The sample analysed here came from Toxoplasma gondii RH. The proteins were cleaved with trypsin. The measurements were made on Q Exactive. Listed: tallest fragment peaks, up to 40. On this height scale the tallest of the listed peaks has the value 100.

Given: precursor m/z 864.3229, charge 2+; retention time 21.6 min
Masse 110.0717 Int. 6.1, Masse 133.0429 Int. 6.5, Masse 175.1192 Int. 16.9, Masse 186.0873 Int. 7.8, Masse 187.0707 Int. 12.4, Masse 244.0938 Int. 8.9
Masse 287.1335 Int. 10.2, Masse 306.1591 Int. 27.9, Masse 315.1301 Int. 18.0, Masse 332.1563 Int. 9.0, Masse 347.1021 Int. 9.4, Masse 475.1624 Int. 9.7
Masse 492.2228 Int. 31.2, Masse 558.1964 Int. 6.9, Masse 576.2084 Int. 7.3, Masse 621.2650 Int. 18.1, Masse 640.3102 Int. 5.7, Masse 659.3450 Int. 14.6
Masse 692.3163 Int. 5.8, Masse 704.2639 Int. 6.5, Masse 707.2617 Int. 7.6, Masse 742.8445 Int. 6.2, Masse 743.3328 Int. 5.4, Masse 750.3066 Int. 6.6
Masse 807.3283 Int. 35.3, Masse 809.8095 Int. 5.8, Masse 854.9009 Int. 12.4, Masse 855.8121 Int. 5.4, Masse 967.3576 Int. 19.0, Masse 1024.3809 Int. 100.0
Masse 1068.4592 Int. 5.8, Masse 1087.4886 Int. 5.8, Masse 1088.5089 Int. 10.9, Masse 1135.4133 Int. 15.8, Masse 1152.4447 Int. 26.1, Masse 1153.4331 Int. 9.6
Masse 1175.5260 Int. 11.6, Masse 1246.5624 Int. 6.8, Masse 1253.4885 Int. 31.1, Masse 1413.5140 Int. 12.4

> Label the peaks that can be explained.
175.1192  y1 +R
306.1591  y2 +M
492.2228  y4 +GE
621.2650  y5 +E
750.3066  y6 +E
807.3283  y7 +G
967.3576  y8 +C[Carbamidomethyl]
1024.3809  y9 +G
1152.4447  y10 +Q
1253.4885  y11 +T
1413.5140  y12 +C[Carbamidomethyl]
707.2617  y12 2+
186.0873  b3 +AGG
315.1301  b4 +E
475.1624  b5 +C[Carbamidomethyl]
576.2084  b6 +T
704.2639  b7 +Q
1135.4133  y10-NH3
558.1964  b6-H2O
287.1335  a4
855.8121  precursor-NH3 2+
187.0707  internal GE
244.0938  internal GGE
347.1021  internal GEC[Carbamidomethyl]
133.0429  Imm-C(cam)

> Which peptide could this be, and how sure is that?
AGGEC[Carbamidomethyl]TQGC[Carbamidomethyl]GEEGEMR
Confidence: very strong, 99%
Alternatives: nothing close

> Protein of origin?
NLI interacting factor family phosphatase (TGVEG_202550, V4YXZ7), residues 764 to 779 (not unique: other genes encoding it, 1).